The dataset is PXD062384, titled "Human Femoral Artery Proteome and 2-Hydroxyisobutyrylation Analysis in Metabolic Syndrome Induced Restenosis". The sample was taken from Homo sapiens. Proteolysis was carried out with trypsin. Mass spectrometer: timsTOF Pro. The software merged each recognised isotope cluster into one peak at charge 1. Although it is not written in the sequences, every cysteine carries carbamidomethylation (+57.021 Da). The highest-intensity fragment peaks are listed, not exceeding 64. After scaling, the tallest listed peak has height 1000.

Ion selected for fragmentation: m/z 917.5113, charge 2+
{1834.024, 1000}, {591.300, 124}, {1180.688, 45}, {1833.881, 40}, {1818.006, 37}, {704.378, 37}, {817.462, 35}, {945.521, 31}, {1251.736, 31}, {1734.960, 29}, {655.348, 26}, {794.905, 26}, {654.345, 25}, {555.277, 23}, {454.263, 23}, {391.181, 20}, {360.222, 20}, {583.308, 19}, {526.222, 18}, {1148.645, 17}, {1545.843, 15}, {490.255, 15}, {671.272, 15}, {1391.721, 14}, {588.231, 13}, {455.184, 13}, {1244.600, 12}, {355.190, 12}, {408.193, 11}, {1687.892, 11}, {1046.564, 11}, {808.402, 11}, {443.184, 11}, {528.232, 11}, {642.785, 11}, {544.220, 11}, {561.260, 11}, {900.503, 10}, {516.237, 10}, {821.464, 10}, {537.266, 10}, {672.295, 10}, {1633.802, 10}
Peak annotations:
m/z 360.22: y4
m/z 1180.69: y12
m/z 1251.74: y13 +A
m/z 1734.96: y18
m/z 454.26: b5
m/z 583.31: b6 +E
m/z 654.35: b7 +A
m/z 1148.65: b11
m/z 1545.84: b16
m/z 1687.89: b18 +AA
m/z 1834.02: parent
Candidates, best first:
* VPSVAEAPQLRPAGTAAAK | 90%
PTMs: none; Calculated mass: 1833.0108 Da; Precursor error: -1.5 ppm; Bonds covered: 8 of 18; Protein match: KN motif and ankyrin repeat domain-containing protein 2 (KANK2, Q63ZY3); Protein positions: 538-556; Organism: Homo sapiens; Measured neutral mass: 1833.008 Da; Residues the ladder does not order: P2-A5, P8-R11, P12-T15